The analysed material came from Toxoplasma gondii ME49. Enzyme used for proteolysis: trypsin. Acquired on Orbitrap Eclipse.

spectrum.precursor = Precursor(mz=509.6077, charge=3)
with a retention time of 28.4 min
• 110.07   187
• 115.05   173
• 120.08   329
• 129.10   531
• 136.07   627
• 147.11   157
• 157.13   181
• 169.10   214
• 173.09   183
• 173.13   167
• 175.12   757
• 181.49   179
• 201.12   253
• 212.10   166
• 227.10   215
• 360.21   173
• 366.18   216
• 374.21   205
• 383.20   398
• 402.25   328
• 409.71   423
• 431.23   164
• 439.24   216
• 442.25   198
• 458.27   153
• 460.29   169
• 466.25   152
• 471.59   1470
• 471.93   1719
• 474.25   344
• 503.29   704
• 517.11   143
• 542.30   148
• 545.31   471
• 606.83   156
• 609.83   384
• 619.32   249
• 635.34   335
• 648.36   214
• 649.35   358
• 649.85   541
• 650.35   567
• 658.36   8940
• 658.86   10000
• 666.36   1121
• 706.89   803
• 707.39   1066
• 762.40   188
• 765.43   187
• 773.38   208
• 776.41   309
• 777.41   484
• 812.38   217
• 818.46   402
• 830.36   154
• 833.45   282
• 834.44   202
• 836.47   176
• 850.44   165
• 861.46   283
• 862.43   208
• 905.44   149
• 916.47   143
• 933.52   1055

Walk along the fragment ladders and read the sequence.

With a charge of 3+, the precursor at m/z 509.6077 amounts to 1525.801 Da as a neutral molecule.

y series | from C-terminus | start H2O + H+ (19.018):
y1 175.12: +156.10 = R
y3 402.25: +227.13 = a gap that could be A + R, or L/I + N, or Q + V
y4 503.29: +101.04 = T
y5 666.36: +163.07 = Y
y6 765.43: +99.07 = V
y7 836.47: +71.04 = A
y8 933.52: +97.05 = P
The whole peptide (MH+) lies 593.29 above the last y ion, matching residues left unassigned

Series: b; read from: N-terminus; start: a proton (1.007):
b(n) 115.05: +114.04 = maybe N, or G + G
b(n) 212.10: +97.05 = P
b(n) 762.40: +550.30 = residues left unassigned
b(n) 861.46: +99.06 = V

The complement of y 933.52 lies 382.20 from b 212.10: residues left unassigned

Together the steps give [gap 114.04]P[gap 382.20]PAVYT[gap 227.13]R, with each open stretch written as its mass.

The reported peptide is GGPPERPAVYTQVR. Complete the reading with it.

- GG: calculated 114.043, observed 114.04
- PER: calculated 382.196, observed 382.20
- QV: calculated 227.127, observed 227.13
Total: 1525.800 Da calculated, 1525.801 Da from the precursor.

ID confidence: confident
Ion assignments:
ion	m/z
y11 2+ M+1	658.86
y11 2+	658.36
y12 3+ M+1	471.93
y12 3+	471.59
y5	666.36
y12 2+ M+1	707.39
y8	933.52
y12 2+	706.89
y1	175.12
y4	503.29
imm(Y)	136.07
y11-NH3 2+ M+1	650.35
y11-NH3 2+	649.85
y9 2+	545.31
y7-H2O	818.46
int(PER)	383.20
y10 2+	609.83
y11-H2O 2+	649.35
y3	402.25
b9	861.46
y11 3+	439.24
int(PE)	227.10
int(PA)	169.10
y6-H2O 2+	374.21
b8	762.40
y6	765.43
y7	836.47
b2	115.05
b3	212.10
b9 2+	431.23